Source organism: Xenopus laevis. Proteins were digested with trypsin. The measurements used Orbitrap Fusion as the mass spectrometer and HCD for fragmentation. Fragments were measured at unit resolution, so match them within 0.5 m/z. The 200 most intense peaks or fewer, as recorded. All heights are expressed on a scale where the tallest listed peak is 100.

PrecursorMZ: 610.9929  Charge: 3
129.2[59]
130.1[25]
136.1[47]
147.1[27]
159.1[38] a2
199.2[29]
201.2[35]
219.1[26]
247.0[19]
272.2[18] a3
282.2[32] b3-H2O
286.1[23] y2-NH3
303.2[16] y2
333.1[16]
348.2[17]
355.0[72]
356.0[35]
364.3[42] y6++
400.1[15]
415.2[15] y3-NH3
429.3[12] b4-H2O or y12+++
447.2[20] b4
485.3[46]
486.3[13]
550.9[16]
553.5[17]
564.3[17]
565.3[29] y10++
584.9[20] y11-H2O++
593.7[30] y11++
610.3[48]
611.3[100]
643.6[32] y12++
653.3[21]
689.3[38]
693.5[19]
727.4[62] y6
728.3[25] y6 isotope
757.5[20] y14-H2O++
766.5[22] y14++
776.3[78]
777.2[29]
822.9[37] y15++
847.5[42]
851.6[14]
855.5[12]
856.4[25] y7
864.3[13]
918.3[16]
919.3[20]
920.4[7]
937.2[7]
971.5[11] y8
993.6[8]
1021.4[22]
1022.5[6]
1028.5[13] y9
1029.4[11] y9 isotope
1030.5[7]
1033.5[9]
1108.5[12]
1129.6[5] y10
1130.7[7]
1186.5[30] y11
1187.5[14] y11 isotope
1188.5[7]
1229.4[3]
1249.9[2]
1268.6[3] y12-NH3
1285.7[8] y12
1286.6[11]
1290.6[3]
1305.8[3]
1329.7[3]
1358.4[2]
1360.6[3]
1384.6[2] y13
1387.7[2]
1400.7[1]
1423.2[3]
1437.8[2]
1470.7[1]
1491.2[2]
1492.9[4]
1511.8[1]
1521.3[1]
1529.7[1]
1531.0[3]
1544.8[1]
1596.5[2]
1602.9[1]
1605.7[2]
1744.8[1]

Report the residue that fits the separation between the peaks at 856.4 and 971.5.
Measured gap 115.1 versus residue mass 115.0: a match to aspartate (D).

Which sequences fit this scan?
VSIFVVGTGDEPPTEKR
Confidence in the match: very high, 99%

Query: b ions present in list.
b4.